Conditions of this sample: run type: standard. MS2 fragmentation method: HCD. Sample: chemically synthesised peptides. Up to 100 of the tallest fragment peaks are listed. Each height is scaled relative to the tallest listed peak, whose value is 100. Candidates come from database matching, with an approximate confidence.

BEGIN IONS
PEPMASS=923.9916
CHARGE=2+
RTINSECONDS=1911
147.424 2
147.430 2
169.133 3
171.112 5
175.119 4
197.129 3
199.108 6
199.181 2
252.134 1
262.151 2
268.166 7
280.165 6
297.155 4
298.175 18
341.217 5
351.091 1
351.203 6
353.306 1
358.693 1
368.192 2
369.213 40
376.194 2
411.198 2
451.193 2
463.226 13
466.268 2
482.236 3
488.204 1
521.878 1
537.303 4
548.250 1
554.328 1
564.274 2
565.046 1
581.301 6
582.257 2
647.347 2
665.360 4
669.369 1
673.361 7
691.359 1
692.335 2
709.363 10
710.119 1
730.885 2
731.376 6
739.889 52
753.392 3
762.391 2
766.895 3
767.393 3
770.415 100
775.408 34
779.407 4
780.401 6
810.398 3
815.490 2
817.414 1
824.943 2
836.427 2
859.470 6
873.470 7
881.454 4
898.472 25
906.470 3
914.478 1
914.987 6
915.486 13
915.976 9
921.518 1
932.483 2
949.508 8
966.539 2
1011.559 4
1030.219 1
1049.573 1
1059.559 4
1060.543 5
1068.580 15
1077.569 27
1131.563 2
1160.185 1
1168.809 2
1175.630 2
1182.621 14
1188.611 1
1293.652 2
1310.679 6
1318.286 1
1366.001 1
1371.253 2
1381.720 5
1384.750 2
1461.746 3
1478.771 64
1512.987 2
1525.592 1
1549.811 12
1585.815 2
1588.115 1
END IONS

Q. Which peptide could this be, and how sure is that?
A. TPVAPAQNGIQPPISNSR 99%

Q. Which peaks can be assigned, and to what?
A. 175.119 = y1 | 262.151 = y2 | 376.194 = y3 | 463.226 = y4 | 673.361 = y6 | 770.415 = y7 | 898.472 = y8 | 1011.559 = y9 | 1068.580 = y10 | 1182.621 = y11 | 1310.679 = y12 | 1381.720 = y13 | 691.359 = y13^2 | 1478.771 = y14 | 739.889 = y14^2 | 1549.811 = y15 | 775.408 = y15^2 | 824.943 = y16^2 | 873.470 = y17^2 | 199.108 = b2 | 298.175 = b3 | 369.213 = b4 | 466.268 = b5 | 537.303 = b6 | 665.360 = b7 | 779.407 = b8 | 836.427 = b9 | 949.508 = b10 | 1077.569 = b11 | 1384.750 = b14 | 753.392 = y7-17 | 881.454 = y8-17 | 1293.652 = y12-17 | 1461.746 = y14-17 | 730.885 = y14-18^2 | 731.376 = y14-17^2 | 766.895 = y15-17^2 | 280.165 = b3-18 | 351.203 = b4-18 | 647.347 = b7-18 | 932.483 = b10-17 | 1059.559 = b11-18 | 1060.543 = b11-17 | 171.112 = a2 | 341.217 = a4 | 921.518 = a10 | 1049.573 = a11 | 914.987 = precursor-18^2 | 915.486 = precursor-17^2 | 169.133 = internal-PV-28 | 197.129 = internal-PV | 268.166 = internal-PVA | 297.155 = internal-PAQ | 368.192 = internal-APAQ | 411.198 = internal-PAQN | 581.301 = internal-PAQNGI | 767.393 = y15-17^2 iso1

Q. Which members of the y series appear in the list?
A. y1, y2, y3, y4, y6, y7, y8, y9, y10, y11, y12, y13, y14, y15, y16 and y17.

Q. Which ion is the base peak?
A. m/z 770.415: y7, the last 7 residues (PPISNSR), charge 1+.

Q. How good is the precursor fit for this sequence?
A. Theory gives m/z 923.9921; the error is then -0.6 ppm.

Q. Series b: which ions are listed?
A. b2, b3, b4, b5, b6, b7, b8, b9, b10, b11 and b14.